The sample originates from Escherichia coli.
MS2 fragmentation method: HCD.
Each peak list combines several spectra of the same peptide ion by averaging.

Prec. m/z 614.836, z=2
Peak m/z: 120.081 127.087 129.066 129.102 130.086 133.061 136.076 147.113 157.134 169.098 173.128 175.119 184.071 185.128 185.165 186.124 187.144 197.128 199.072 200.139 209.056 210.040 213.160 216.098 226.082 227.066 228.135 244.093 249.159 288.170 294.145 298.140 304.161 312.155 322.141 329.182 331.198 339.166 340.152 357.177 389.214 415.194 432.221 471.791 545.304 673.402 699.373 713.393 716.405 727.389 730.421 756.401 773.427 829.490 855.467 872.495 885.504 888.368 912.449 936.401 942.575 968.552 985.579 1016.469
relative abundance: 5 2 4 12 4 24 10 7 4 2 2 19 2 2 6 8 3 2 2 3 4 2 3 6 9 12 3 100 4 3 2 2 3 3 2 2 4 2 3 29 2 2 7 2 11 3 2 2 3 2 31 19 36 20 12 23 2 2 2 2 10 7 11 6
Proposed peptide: DQLVGK[Carbamyl]IQER, very high
Modified residues: carbamylation on K6
Chemical formula: C51H89N17O18
Stretches of unproven order: D1-Q2
Fragment matches: 175.119 -> y1+ +R; 304.161 -> y2+ +E; 432.221 -> y3+ +Q; 545.304 -> y4+ +I; 716.405 -> y5+ +K[Carbamyl]; 773.427 -> y6+ +G; 872.495 -> y7+ +V; 985.579 -> y8+ +L; 244.093 -> b2+ +DQ; 357.177 -> b3+ +L; 415.194 -> y3-NH3+; 699.373 -> y5-NH3+; 756.401 -> y6-NH3+; 855.467 -> y7-NH3+; 968.552 -> y8-NH3+; 226.082 -> b2-H2O+; 227.066 -> b2-NH3+; 339.166 -> b3-H2O+; 340.152 -> b3-NH3+; 216.098 -> a2+; 329.182 -> a3+; 185.165 -> internal LV-CO; 213.160 -> internal LV